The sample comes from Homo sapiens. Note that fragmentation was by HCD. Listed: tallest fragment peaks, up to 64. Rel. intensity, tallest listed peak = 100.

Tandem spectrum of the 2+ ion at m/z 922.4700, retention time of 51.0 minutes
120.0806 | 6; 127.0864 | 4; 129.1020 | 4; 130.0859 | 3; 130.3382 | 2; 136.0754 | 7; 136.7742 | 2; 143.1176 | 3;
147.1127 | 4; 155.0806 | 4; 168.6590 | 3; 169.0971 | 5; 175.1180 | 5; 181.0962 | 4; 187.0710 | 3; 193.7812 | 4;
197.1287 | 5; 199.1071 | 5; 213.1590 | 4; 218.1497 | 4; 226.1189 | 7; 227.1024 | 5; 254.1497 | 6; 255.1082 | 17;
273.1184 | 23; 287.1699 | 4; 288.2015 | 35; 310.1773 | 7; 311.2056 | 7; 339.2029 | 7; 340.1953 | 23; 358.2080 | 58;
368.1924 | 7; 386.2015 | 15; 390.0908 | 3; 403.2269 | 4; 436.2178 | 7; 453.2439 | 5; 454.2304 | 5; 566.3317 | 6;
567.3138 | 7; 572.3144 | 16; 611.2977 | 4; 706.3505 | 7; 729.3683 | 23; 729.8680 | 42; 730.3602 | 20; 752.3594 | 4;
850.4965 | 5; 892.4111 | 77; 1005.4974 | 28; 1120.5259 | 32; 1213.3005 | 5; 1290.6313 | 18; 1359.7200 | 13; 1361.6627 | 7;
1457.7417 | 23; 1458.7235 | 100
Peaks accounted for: imm Y at 136.0754; internal-PA at 169.0971; y1 at 175.1180; internal-PAG at 226.1189; b4-H2O at 255.1082; b4 at 273.1184; y2 at 288.2015; internal-GIPA at 339.2029; a5 at 358.2080; b5-H2O at 368.1924; b5 at 386.2015; y3 at 403.2269; internal-PAGIN(deam) at 454.2304; internal-PAGIN(deam)I at 567.3138; y13 2+ at 729.8680; y7 at 892.4111; y8 at 1005.4974; y9 at 1120.5259; y11 at 1290.6313; y12 at 1361.6627; y13 at 1458.7235
Putative peptide: AGSGIPAGIN(deam)IPNYDDLR
Probability correct: 90%
Mods: deamidation on N10
Molecular formula: C80H126N22O28
Precursor mass error: +7.7 ppm
Matched intensity: 67%
Source protein: Dipeptidyl peptidase 3 (DPP3, Q9NY33)
Protein's organism: Homo sapiens
Measured neutral mass: 1842.925 Da
Residues the ladder does not order: A1-G4, G8-I9, P12-D15